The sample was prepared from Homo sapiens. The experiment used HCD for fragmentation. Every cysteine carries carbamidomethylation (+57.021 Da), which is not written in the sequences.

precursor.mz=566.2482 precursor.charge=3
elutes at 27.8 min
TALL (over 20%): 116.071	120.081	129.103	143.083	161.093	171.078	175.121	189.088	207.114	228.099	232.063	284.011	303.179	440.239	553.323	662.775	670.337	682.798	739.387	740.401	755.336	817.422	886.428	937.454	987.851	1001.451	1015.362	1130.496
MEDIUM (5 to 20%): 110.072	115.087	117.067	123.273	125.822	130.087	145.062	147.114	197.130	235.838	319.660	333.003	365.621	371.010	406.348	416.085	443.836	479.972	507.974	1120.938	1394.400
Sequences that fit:
#1 TSGSSFEDM[+15.9949]GELHQR, 0.99
Mods: oxidation on M9 | Elemental formula: C68H105N21O28S | Calculated monoisotopic mass: 1695.7159 Da | Error: +4.1 ppm | Intensity explained: 59% | Source protein: Protein YIPF3 (YIPF3, Q9GZM5) | Species: Homo sapiens | Precursor neutral mass: 1695.723 Da
Peak assignments:
110.072: imm H
117.067: internal SG-28
120.081: imm F
145.062: internal SG
161.093: a2
171.078: b2-18
175.121: y1
189.088: b2
228.099: b3-18
303.179: y2
440.239: y3
553.323: y4
682.798: y11^2
739.387: y6
886.428: y7
937.454: y8-64
1001.451: y8
1130.496: y9